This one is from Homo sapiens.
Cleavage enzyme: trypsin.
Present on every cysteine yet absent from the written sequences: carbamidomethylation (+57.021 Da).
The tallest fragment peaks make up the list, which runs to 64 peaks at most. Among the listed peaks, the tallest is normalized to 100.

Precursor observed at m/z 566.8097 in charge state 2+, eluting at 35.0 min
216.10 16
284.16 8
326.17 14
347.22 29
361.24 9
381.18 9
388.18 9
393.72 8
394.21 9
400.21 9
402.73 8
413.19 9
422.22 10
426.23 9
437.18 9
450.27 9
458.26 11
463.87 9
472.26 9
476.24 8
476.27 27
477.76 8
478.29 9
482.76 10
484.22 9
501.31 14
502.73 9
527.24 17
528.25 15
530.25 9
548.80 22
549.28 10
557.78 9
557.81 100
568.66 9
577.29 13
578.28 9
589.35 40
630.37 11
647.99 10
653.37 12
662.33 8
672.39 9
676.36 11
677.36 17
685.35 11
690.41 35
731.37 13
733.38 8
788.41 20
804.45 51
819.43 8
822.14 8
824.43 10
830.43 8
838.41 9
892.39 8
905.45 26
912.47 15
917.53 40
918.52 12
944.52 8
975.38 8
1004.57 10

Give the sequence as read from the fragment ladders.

At charge 2+, a precursor m/z of 566.8097 gives a neutral mass of 1131.605 Da.

The y ladder begins at 19.018 (water plus a proton) and is read from the C-terminus:
y? 347.22: +328.20 = unidentified residues
y? 476.27: +129.05 = E
y? 589.35: +113.08 = L/I
y? 690.41: +101.06 = T
y? 804.45: +114.04 = N
y? 917.53: +113.08 = L/I
y? 1004.57: +87.04 = S
From the last y ion to the intact peptide (MH+): 128.04 = Q

Combined: QSLNTLE[328.20 Da]. These steps give only the mass of each gap. Any L could be I.

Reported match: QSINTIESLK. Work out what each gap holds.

328.20 = SLK (calculated 328.211)
Total: 1131.614 Da calculated, 1131.605 Da from the precursor.

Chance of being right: 99%
Ions assigned:
216.10 b2
347.22 y3
393.72 y7-H2O(2+)
394.21 y7-NH3(2+)
402.73 y7(2+)
450.27 y8-H2O(2+)
458.26 y4-H2O
476.27 y4
527.24 b5-NH3
557.81 precursor-H2O(2+)
589.35 y5
672.39 y6-H2O
690.41 y6
804.45 y7
917.53 y8
1004.57 y9